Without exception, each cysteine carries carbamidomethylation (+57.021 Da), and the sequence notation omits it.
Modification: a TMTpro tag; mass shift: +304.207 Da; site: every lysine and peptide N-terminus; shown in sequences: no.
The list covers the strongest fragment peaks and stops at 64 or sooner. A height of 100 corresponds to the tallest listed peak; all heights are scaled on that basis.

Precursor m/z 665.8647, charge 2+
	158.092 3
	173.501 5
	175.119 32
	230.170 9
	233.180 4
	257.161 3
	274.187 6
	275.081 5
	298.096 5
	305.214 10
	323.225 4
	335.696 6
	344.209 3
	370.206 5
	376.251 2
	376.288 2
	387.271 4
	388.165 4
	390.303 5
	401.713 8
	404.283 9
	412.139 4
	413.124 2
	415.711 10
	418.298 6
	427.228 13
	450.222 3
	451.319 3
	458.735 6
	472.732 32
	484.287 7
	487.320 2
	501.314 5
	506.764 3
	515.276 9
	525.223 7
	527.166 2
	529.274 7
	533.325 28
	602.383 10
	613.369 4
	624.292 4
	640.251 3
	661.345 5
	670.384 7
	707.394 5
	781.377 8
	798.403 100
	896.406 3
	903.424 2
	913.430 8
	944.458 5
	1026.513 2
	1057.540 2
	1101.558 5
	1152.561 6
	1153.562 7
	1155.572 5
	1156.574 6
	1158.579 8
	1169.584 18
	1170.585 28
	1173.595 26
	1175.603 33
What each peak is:
y1 +R	175.119
y2 +V	274.187
y3 +I	387.271
y4 +N	501.314
y5 +C	661.345
y6 +H	798.403
y7 +D	913.430
b1 +L	418.298
b2 +D	533.325
b3 +H	670.384
b4²⁺ +C	415.711
b5 +N	944.458
b5²⁺	472.732
b6 +I	1057.540
b6²⁺	529.274
y1-NH3	158.092
y2-NH3	257.161
y4-NH3	484.287
y6-NH3	781.377
y7-NH3	896.406
a1	390.303
internal CN	275.081
internal HC	298.096
internal CNI	388.165
internal HCN	412.139
internal DHC	413.124
internal HCNI	525.223
internal DHCN	527.166
intact tag	305.214
Peptide call: LDHCNIVR
Confidence in the match: 0.99
Chemical formula: C50[13C]7H96N16[15N]2O16S
Monoisotopic mass: 1329.7148 Da
Bonds covered: 7 of 7
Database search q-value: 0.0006
Order not shown by the fragments: none

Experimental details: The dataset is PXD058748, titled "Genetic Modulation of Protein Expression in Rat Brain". This sample is of Rattus norvegicus origin. The sample: material: whole brain. The enzyme used for digestion was trypsin. The instrument in this experiment was Orbitrap Fusion; ions were fragmented by HCD.